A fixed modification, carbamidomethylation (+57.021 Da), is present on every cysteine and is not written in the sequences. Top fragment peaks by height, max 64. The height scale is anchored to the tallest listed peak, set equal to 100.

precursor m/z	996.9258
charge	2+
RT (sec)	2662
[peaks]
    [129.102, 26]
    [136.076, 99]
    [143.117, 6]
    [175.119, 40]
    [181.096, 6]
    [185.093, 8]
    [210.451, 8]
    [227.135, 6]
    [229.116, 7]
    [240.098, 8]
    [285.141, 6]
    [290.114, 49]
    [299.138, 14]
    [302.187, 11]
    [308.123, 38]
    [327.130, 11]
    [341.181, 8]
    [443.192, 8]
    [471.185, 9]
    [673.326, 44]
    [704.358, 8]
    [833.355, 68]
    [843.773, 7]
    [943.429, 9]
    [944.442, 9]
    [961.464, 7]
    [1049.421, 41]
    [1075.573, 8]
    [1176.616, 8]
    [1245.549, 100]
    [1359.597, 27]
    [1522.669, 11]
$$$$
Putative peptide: GSYYYNPVTDCPGSAADR, 90%
Calculated monoisotopic mass: 1991.8320 Da
Mass error: +2.6 ppm
Explained intensity: 75%
Bond coverage: 8 of 17
From protein: Uncharacterized protein (PTTT1_LOCUS11724, A0A8J9T8K4)
Protein's organism: Phaeodactylum tricornutum
Precursor neutral mass: 1991.837 Da
Annotated peaks: 1245.549 (y12) | 136.076 (Imm-Y) | 833.355 (y8) | 290.114 (b3-H2O) | 673.326 (y7) | 1049.421 (y10) | 175.119 (y1) | 308.123 (b3) | 1359.597 (y13) | 1522.669 (y14) | 471.185 (b4) | 443.192 (a4)

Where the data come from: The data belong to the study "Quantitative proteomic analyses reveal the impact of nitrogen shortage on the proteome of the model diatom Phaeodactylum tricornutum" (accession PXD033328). Organism of origin: Phaeodactylum tricornutum. Recorded for this sample: strain: Pt1 CCMP2561; material: cells; time: 7 days. Protease for the digest: trypsin. For these measurements the instrument was Q Exactive HF and fragmentation was done by HCD.